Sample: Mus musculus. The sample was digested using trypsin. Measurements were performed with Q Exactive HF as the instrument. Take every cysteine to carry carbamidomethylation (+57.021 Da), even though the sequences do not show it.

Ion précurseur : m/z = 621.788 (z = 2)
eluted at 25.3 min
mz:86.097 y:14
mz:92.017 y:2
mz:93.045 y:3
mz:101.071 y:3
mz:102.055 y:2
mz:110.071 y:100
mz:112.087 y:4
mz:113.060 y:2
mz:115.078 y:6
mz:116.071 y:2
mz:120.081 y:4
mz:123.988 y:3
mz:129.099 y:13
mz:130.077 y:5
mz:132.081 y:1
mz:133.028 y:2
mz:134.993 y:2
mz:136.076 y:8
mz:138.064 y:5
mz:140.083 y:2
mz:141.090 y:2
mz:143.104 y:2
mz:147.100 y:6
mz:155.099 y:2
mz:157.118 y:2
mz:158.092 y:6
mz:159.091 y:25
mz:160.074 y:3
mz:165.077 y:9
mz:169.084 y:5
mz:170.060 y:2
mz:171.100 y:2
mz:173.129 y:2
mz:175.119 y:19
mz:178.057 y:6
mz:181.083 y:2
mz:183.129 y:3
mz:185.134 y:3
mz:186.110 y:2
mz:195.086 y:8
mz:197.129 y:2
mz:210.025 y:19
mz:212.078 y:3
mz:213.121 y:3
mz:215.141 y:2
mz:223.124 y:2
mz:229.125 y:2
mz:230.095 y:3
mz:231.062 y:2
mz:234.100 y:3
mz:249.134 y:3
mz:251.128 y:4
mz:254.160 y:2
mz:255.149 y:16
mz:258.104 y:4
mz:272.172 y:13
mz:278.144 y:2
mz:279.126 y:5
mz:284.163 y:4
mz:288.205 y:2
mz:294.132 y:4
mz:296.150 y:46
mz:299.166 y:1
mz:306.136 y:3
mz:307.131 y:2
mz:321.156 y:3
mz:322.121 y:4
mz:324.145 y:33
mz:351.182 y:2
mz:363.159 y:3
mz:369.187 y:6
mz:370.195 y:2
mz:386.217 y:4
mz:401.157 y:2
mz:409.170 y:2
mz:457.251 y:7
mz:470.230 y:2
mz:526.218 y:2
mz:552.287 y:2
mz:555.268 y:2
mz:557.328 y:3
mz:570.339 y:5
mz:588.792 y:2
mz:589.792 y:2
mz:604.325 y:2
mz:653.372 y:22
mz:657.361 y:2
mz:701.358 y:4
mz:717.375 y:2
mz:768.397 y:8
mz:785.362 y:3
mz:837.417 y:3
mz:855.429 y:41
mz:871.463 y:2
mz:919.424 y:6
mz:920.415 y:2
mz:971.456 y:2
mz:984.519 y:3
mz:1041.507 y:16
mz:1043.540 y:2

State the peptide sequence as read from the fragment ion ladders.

Given a precursor m/z of 621.788 and a charge of 2+, the neutral mass equals 1241.561 Da.

y series read C-terminus first; origin at water plus a proton (19.018):
y1 175.119: +156.101 = R
y2 272.172: +97.053 = P
y3 386.217: +114.045 = N
y4 457.251: +71.034 = A
y5 570.339: +113.088 = L/I
y6 717.375: +147.036 = M(+15.99)
y8 919.424: +202.049 = a gap that could be D + S
Delta (MH+ - last y): 323.14 = a gap that could be H + W

Sequence with mass gaps: {323.14}{202.049}M[+15.9949]LANPR. Each L may be isoleucine.

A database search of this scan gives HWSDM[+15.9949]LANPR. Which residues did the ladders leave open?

The gap of 323.14 is HW, calculated 323.138.
The gap of 202.049 is SD, calculated 202.059.
The whole peptide comes to 1241.561 Da, against 1241.561 measured.

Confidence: 99%
Annotation:
175.119	y1
272.172	y2
386.217	y3
457.251	y4
570.339	y5
717.375	y6
919.424	y8
324.145	b2
158.092	y1-NH3
254.160	y2-H2O
255.149	y2-NH3
369.187	y3-NH3
653.372	y6-CH4SO
768.397	y7-CH4SO
855.429	y8-CH4SO
1041.507	y9-CH4SO
306.136	b2-H2O
526.218	b9-NH3²⁺
296.150	a2
589.792	precursor-CH4SO²⁺
86.097	immonium L/I
110.071	immonium H
112.087	immonium R-NH3
159.091	immonium W